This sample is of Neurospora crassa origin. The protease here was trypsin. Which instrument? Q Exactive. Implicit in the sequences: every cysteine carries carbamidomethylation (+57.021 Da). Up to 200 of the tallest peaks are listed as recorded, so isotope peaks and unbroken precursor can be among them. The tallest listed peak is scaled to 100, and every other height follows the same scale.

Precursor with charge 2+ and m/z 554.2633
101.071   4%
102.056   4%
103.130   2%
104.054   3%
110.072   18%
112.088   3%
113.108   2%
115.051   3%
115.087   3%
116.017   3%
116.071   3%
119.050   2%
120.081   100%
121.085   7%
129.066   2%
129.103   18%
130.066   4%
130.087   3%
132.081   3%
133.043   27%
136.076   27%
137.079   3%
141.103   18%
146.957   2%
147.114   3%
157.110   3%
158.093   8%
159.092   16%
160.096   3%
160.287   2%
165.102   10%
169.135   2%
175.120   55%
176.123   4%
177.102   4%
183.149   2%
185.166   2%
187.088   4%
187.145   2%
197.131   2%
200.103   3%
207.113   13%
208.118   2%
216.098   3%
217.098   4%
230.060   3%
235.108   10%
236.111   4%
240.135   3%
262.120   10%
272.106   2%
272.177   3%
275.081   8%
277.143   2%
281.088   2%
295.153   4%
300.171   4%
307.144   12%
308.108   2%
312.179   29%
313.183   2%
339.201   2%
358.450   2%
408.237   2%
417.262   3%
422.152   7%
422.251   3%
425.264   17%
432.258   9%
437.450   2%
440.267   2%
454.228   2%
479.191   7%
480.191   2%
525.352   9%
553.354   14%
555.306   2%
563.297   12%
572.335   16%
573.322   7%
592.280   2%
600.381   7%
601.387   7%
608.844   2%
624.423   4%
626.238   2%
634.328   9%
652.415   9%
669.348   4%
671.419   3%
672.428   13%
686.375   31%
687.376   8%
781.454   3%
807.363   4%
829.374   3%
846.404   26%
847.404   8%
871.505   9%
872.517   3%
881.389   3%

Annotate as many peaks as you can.
- y1 +R, 175.120
- y2 +H, 312.179
- y3 +I, 425.264
- y4 +F, 572.335
- y5 +N, 686.375
- y6 +C, 846.404
- b2 +GG, 115.051
- b3 +F, 262.120
- b4 +C, 422.152
- y1-H2O, 157.110
- y1-NH3, 158.093
- y2-NH3, 295.153
- y3-NH3, 408.237
- y5-NH3, 669.348
- y6-NH3, 829.374
- int. CN, 275.081
- int. FC, 308.108
- imm H, 110.072
- imm R-NH3, 112.088
- imm F, 120.081
- imm C(cam), 133.043
- imm F isotope, 121.085
- y1 isotope, 176.123
- y2 isotope, 313.183
- y5 isotope, 687.376
- y6 isotope, 847.404

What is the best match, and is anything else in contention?
  GGFCNFIHR (0.99)

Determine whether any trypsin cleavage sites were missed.
Zero missed sites.

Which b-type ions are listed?
b2, b3 and b4.